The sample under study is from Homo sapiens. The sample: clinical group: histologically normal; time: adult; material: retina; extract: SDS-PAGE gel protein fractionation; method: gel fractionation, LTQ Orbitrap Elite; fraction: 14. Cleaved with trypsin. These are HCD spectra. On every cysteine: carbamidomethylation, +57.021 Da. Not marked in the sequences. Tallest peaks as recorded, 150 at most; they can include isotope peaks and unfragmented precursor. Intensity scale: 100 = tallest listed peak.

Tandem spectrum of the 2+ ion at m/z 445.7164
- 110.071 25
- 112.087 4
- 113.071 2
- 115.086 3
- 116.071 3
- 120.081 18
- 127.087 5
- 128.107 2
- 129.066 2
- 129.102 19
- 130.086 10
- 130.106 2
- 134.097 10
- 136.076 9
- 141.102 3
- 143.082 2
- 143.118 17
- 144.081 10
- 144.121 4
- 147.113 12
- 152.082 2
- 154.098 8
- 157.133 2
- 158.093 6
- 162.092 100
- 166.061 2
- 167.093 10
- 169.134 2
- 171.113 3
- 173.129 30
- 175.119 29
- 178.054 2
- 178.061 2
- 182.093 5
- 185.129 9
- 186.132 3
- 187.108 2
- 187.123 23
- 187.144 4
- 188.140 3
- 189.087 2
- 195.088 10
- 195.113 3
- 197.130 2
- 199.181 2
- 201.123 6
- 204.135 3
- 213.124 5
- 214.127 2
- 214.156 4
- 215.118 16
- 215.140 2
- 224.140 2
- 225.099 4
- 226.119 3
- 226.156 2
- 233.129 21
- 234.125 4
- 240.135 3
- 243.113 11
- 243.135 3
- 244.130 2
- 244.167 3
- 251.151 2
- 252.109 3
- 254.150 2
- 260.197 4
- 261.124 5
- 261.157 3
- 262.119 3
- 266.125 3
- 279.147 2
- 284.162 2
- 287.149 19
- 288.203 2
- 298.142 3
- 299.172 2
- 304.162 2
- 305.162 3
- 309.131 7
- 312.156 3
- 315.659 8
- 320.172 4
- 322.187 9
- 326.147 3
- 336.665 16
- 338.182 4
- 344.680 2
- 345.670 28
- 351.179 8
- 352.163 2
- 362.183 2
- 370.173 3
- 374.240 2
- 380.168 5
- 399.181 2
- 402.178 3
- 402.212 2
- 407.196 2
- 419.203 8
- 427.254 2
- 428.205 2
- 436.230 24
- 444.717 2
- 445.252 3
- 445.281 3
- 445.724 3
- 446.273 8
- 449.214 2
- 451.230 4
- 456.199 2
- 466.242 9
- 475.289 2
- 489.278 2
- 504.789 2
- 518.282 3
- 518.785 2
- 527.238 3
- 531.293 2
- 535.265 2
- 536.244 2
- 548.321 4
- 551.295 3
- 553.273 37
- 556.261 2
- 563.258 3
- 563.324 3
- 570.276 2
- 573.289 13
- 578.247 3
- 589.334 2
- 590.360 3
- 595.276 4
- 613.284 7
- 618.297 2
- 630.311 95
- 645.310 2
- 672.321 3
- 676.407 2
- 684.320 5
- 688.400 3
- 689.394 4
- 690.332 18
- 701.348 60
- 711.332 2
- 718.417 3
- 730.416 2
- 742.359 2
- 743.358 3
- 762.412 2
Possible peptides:
#1 (+42.01)-FAGHNFR, near certain
Formula: C41H55N13O10
Matched intensity: 49%
Protein: Gamma-enolase (ENO2, P09104)
Precursor neutral mass: 889.418 Da
Assigned peaks:
Imm-H 110.071
Imm-R-NH3 112.087
Imm-F 120.081
int. AG 129.066
y1-NH3 158.093
a1 162.092
int. GH-CO 167.093
y1 175.119
int. GH 195.088
a2 233.129
int. NF-CO 234.125
b2-H2O 243.113
int. HN 252.109
b2 261.124
int. NF 262.119
int. AGH 266.125
y4^2+ 287.149
y2-NH3 305.162
int. GHN 309.131
y5^2+ 315.659
y2 322.187
y6^2+ 351.179
int. AGHN 380.168
int. HNF 399.181
y3-NH3 419.203
y3 436.230
int. GHNF 456.199
y4-NH3 556.261
y4 573.289
y5-NH3 613.284
y5 630.311
y6-NH3 684.320
y6 701.348